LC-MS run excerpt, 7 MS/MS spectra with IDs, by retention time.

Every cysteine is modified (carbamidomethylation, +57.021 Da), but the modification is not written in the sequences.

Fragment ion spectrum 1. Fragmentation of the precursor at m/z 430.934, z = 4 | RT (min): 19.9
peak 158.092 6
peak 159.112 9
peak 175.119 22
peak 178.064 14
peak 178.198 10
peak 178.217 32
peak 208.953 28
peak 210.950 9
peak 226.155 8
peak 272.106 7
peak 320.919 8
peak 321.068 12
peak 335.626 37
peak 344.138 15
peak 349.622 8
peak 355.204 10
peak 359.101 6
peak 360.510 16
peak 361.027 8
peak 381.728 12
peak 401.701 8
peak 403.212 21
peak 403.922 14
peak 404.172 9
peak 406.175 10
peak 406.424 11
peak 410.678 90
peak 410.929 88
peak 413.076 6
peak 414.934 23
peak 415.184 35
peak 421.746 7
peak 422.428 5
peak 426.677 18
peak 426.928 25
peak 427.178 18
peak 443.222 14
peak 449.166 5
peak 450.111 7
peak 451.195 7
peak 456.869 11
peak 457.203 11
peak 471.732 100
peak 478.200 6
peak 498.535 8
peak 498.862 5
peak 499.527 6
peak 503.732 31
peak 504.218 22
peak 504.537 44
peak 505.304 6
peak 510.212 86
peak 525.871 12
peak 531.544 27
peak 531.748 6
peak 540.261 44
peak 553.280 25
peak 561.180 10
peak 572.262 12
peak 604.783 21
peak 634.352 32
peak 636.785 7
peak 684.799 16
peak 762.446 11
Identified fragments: [(175.119, "y1 +R"), (403.212, "y3 +PM"), (401.701, "y6++ +REN"), (503.732, "y8++ +GM[Oxidation]"), (572.262, "y9++ +H"), (636.785, "y10++ +E"), (478.200, "y11+++ +C"), (531.544, "y12+++ +C"), (449.166, "b3 +KCC"), (158.092, "y1-NH3"), (471.732, "y8-CH4SO++"), (540.261, "y9-CH4SO++"), (604.783, "y10-CH4SO++"), (272.106, "b2-NH3"), (561.180, "b4-NH3"), (349.622, "b5-NH3++"), (414.934, "prec-CH4SO++++"), (426.677, "prec-NH3++++"), (415.184, "prec-CH4SO++++ isotope"), (426.928, "prec-NH3++++ isotope"), (427.178, "prec-NH3++++ 2nd isotope")]
Hits:
- KCCEHGM[Oxidation]RENPMR (90%)
Mods: oxidation on M7; Chemical formula: C65H109N25O22S4; Bonds covered: 8 of 12

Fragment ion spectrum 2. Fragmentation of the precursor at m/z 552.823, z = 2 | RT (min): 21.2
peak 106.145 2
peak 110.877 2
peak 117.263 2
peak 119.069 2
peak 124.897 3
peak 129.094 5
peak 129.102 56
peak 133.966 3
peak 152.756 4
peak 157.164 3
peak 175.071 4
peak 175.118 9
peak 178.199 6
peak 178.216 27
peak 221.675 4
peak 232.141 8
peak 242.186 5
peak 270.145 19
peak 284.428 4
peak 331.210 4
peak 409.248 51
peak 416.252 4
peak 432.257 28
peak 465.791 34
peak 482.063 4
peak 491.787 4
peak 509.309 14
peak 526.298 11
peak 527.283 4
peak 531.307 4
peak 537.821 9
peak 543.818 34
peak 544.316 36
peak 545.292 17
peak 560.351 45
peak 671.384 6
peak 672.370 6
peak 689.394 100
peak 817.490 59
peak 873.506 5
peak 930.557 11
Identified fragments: [(175.118, "y1 +R"), (232.141, "y2 +G"), (331.210, "y3 +V"), (432.257, "y4 +T"), (560.351, "y5 +K"), (689.394, "y6 +E"), (817.490, "y7 +K"), (409.248, "y7++"), (465.791, "y8++ +I"), (509.309, "y9++ +S"), (175.071, "b2 +SS"), (416.252, "b4 +IK"), (545.292, "b5 +E"), (873.506, "b8 +KTV"), (671.384, "y6-H2O"), (672.370, "y6-NH3"), (270.145, "b3-H2O"), (527.283, "b5-H2O"), (543.818, "prec-H2O++"), (544.316, "prec-NH3++"), (242.186, "internal IK")]
Hits:
- SSIKEKTVGR (99%)
Mods: none; Chemical formula: C46H85N15O16; Bonds covered: 9 of 9

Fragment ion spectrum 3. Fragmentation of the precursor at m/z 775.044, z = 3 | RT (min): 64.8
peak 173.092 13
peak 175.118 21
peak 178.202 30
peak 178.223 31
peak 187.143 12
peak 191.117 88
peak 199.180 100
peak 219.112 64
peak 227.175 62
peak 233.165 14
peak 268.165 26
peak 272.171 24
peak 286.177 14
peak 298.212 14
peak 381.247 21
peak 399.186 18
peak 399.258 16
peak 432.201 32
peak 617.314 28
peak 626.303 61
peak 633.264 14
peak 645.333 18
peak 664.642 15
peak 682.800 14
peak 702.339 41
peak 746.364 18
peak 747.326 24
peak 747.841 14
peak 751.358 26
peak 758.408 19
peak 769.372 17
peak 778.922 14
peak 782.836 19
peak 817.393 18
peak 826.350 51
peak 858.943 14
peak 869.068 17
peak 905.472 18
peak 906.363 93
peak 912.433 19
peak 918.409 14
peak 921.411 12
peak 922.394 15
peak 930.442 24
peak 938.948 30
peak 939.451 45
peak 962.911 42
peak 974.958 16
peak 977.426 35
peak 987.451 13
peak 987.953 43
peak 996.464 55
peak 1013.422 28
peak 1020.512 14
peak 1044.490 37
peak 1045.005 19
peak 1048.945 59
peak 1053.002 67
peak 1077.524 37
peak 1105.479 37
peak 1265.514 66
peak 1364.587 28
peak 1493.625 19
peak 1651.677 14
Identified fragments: [(175.118, "y1 +R"), (778.922, "y12++"), (858.943, "y13++ +C"), (938.948, "y14++ +C"), (996.464, "y15++ +D"), (664.642, "y15+++"), (1053.002, "y16++ +L"), (702.339, "y16+++"), (751.358, "y17+++ +F"), (219.112, "b2 +AF"), (930.442, "y14-NH3++"), (987.451, "y15-H2O++"), (987.953, "y15-NH3++"), (1044.490, "y16-NH3++"), (191.117, "a2"), (769.372, "prec-NH3+++"), (939.451, "y14++ isotope")]
Hits:
- AFLDCCNYITELRRQHAR (90%)
Mods: only the fixed ones; Chemical formula: C98H155N33O29S2; Bonds covered: 7 of 17
Likely also present: LLATLCSAEVCQCAEGKCPR (3+, m/z 775.03): b2 227.175, y2 272.171, b3 298.212, b4 399.258, y3 432.201, y5 617.314, y7 817.393, y8 977.426, y9 1105.479, y10 1265.514, y11 1364.587, y12 1493.625

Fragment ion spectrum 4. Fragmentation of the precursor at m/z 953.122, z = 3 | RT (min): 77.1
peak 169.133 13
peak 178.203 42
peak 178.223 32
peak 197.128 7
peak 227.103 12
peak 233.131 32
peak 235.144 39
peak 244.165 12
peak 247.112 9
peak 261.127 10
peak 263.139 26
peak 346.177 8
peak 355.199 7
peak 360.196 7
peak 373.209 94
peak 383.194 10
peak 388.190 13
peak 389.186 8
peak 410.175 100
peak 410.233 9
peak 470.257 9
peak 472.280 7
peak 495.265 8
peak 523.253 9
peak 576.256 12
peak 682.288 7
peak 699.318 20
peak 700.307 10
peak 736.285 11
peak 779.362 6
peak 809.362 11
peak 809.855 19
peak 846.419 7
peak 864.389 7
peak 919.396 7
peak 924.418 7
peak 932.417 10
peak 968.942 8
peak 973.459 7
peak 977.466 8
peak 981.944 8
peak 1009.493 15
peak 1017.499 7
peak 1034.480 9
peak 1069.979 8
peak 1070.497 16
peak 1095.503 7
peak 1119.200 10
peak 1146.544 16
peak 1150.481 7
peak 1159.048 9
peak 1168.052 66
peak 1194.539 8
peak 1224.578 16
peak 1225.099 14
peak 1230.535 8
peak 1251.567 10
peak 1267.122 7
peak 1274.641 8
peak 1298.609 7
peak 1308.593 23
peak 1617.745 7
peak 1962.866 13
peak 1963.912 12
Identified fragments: [(373.209, "y3 +PEK"), (472.280, "y4 +V"), (846.419, "y8"), (1009.493, "y9 +Y"), (1146.544, "y10 +H"), (1274.641, "y11 +K"), (1034.480, "y17++"), (1069.979, "y18++ +A"), (1168.052, "y20++ +PV"), (1224.578, "y21++ +L"), (263.139, "b2 +YV"), (410.175, "b3 +M[Oxidation]"), (523.253, "b4 +L"), (355.199, "y3-H2O"), (1159.048, "y20-H2O++"), (346.177, "b3-CH4SO"), (235.144, "a2"), (495.265, "a4"), (169.133, "internal PV-CO"), (197.128, "internal PV"), (227.103, "internal PE"), (233.131, "internal M[Oxidation]L-CO"), (247.112, "internal VM[Oxidation]"), (261.127, "internal M[Oxidation]L"), (360.196, "internal VM[Oxidation]L"), (383.194, "internal PVAD")]
Hits:
- YVM[Oxidation]LPVADQYNCIKHYEGSTVPEK (90%)
Mods: oxidation on M3; Chemical formula: C127H193N31O40S2; Bonds covered: 11 of 23

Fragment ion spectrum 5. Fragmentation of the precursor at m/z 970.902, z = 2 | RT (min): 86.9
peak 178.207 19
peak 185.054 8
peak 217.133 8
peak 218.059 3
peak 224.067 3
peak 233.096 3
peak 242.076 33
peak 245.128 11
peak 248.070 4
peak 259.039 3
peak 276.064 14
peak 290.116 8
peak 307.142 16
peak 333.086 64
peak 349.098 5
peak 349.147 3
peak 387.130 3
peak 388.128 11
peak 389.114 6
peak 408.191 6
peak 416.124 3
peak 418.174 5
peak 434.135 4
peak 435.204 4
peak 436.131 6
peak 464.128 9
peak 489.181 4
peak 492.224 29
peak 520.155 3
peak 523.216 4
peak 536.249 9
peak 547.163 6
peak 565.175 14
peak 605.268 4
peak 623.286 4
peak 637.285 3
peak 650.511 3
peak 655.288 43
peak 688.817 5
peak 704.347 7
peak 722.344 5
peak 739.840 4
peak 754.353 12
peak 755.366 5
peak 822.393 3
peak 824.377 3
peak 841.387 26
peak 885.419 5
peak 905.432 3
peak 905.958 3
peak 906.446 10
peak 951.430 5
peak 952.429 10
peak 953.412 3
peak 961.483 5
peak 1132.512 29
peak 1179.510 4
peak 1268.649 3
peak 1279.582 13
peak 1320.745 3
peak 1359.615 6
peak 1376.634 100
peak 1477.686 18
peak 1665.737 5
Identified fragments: [(307.142, "y2 +CK"), (435.204, "y3 +Q"), (492.224, "y4 +G"), (655.288, "y5 +Y"), (754.353, "y6 +V"), (841.387, "y7 +S"), (1132.512, "y9 +YQ"), (1279.582, "y10 +F"), (1376.634, "y11 +P"), (688.817, "y11++"), (1477.686, "y12 +T"), (1665.737, "y14 +GM"), (276.064, "b2 +DC"), (333.086, "b3 +G"), (464.128, "b4 +M"), (565.175, "b5 +T"), (290.116, "y2-NH3"), (418.174, "y3-NH3"), (951.430, "y8-H2O"), (952.429, "y8-NH3"), (1359.615, "y11-NH3"), (547.163, "b5-H2O"), (248.070, "a2"), (436.131, "a4"), (217.133, "internal PF-CO"), (218.059, "internal CG"), (233.096, "internal MT"), (245.128, "internal PF"), (349.098, "internal CGM"), (408.191, "internal PFY"), (536.249, "internal PFYQ"), (623.286, "internal PFYQS")]
Hits:
- DCGMTPFYQSVYGQCK (99%)
Mods: only the fixed ones; Chemical formula: C83H121N21O27S3; Bonds covered: 12 of 15

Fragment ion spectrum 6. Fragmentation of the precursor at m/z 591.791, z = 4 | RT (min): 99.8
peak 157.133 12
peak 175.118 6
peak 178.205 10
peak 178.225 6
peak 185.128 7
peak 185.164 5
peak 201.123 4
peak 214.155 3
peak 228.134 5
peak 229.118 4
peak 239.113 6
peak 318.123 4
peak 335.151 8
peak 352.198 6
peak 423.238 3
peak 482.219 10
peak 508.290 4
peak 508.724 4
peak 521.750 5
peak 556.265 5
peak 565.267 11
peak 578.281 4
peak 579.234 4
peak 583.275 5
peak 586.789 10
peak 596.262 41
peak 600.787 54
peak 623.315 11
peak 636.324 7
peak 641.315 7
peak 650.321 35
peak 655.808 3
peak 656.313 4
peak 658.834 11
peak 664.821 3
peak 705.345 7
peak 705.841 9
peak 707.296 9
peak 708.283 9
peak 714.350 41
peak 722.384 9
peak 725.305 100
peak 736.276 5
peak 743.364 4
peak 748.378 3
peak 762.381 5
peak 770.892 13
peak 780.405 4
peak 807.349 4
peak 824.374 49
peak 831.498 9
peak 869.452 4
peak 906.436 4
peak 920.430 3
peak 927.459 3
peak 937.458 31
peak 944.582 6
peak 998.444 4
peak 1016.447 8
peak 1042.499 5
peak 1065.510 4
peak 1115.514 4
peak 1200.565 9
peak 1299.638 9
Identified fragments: [(175.118, "y1 +R"), (335.151, "y2 +C"), (482.219, "y3 +F"), (596.262, "y4 +N"), (725.305, "y5 +E"), (824.374, "y6 +V"), (937.458, "y7 +L"), (1065.510, "y8 +Q"), (185.128, "b2 +AL"), (780.405, "b7"), (1042.499, "b9 +FD"), (521.750, "b9++"), (565.267, "b10++ +S"), (1200.565, "b11 +A"), (600.787, "b11++"), (1299.638, "b12 +V"), (650.321, "b12++"), (714.350, "b13++ +Q"), (770.892, "b14++ +L"), (318.123, "y2-NH3"), (579.234, "y4-NH3"), (707.296, "y5-H2O"), (708.283, "y5-NH3"), (807.349, "y6-NH3"), (920.430, "y7-NH3"), (556.265, "b10-H2O++"), (641.315, "b12-H2O++"), (705.345, "b13-H2O++"), (705.841, "b13-NH3++"), (157.133, "a2"), (201.123, "internal LS"), (228.134, "internal VQ"), (229.118, "internal VE")]
Hits:
- ALSKHQDFDSAVQLVENFCR (99%)
Mods: only the fixed ones; Chemical formula: C102H158N30O33S; Bonds covered: 13 of 19

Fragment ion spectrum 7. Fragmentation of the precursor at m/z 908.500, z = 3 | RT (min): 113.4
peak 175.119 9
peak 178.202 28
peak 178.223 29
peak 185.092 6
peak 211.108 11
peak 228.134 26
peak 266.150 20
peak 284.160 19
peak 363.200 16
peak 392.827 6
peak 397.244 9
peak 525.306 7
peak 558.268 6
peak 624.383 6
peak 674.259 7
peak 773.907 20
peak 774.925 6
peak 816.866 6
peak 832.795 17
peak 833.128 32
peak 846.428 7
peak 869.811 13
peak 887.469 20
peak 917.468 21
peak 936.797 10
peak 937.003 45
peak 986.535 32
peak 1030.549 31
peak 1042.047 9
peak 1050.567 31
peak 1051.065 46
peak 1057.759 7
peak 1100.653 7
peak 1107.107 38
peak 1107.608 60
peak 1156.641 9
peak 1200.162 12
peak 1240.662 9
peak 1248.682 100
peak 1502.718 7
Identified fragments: [(175.119, "y1 +R"), (363.200, "y3 +ST"), (773.907, "y13++"), (887.469, "y15++ +NL"), (937.003, "y16++ +V"), (986.535, "y17++ +V"), (1050.567, "y18++ +Q"), (1107.107, "y19++ +L"), (1156.641, "y20++ +V"), (1200.162, "y21++ +S"), (1248.682, "y22++ +P"), (832.795, "y22+++"), (228.134, "b2 +VQ"), (1042.047, "y18-NH3++"), (211.108, "b2-NH3"), (185.092, "internal PS"), (266.150, "internal PSV-H2O"), (284.160, "internal PSV"), (397.244, "internal PSVL"), (525.306, "internal PSVLQ"), (833.128, "y22+++ isotope"), (1051.065, "y18++ isotope"), (1107.608, "y19++ isotope")]
Hits:
- VQPSVLQVVNLPIVERSVCKDSTR (90%)
Mods: only the fixed ones; Chemical formula: C117H203N35O37S; Bonds covered: 11 of 23

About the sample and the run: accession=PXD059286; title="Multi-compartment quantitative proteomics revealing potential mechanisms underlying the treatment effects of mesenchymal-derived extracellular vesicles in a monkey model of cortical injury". Organism(s): Macaca mulatta. Aged female rhesus monkeys received a cortical injury to the hand area of primary motor cortex and were given intravenous vehicle (PBS) or mesenchymal stromal cell-derived extracellular vesicles; brain tissue, CSF and plasma proteomes were profiled over time. These runs are depleted plasma collected 14 days after injury, before the second infusion, from six monkeys. The sample: material: depleted plasma; health: cortical injury of primary motor cortex; time: 14 days after injury (before second infusion). Proteins were proteolysed with trypsin. Fragmentation was carried out by HCD, with Orbitrap Fusion Lumos as the instrument.